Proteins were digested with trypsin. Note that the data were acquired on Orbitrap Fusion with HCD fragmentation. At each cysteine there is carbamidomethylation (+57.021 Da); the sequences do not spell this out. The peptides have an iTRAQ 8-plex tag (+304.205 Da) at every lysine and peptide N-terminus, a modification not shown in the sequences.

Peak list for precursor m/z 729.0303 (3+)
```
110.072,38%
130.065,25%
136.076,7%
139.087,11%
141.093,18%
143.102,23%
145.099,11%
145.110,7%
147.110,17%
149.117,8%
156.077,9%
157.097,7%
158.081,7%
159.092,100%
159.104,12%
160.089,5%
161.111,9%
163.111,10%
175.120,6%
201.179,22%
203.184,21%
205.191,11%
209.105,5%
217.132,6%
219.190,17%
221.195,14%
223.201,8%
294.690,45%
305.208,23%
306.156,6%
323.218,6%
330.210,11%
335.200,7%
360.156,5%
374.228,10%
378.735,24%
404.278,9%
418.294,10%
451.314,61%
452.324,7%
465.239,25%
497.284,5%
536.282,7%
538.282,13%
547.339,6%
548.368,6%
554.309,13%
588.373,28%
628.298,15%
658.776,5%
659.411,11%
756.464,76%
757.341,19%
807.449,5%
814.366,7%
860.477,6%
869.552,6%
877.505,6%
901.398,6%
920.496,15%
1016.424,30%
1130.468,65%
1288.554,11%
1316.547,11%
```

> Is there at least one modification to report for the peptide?
Modifications to report: none.

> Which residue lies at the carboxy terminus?
The residue is lysine (K).

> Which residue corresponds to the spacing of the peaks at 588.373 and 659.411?
The two peaks differ by 71.038; this matches alanine (A), residue mass 71.037.

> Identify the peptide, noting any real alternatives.
CYEGSDNWLPAHK
Confidence: very strong

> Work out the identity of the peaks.
110.072	imm H
136.076	imm Y
159.092	imm W
294.690	y2++
306.156	int PAH
330.210	y3++
378.735	y4++
451.314	y1
465.239	b1
588.373	y2
628.298	b2
659.411	y3
756.464	y4
757.341	b3
814.366	b4
869.552	y5
901.398	b5
1016.424	b6
1130.468	b7
1288.554	a8
1316.547	b8